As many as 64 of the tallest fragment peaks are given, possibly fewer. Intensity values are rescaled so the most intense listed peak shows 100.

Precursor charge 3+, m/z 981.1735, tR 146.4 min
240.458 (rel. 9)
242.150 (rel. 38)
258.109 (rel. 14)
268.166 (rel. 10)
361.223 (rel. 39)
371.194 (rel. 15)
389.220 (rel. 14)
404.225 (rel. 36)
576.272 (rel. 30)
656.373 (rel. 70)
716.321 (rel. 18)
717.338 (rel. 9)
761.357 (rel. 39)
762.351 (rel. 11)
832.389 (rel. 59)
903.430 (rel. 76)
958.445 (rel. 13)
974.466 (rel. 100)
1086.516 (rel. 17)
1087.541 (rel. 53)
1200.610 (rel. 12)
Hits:
#1 LAGFPGLPVDFEQIEQLIAAANAGDSAAR (90%)
Formula: C131H205N35O42
Monoisotopic mass: 2940.4981 Da
Intensity explained: 94%
Backbone bonds with an ion: 11 of 28
Neutral mass: 2940.499 Da
Fragment matches: 242.150 -> b3 | 258.109 -> internal EQ | 268.166 -> internal PGL | 361.223 -> a4 | 371.194 -> internal EQI | 389.220 -> b4 | 404.225 -> y4 | 576.272 -> y6 | 656.373 -> b7 | 716.321 -> internal PVDFEQ | 761.357 -> y8 | 832.389 -> y9 | 903.430 -> y10 | 974.466 -> y11 | 1086.516 -> y21-NH3^2+ | 1087.541 -> y12 | 1200.610 -> y13

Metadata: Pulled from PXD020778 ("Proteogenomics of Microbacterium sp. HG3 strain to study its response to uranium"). The sample derives from Microbacterium sp. Experimental condition: strain: HG3. The digestion used trypsin. Acquisition was done on Q Exactive HF.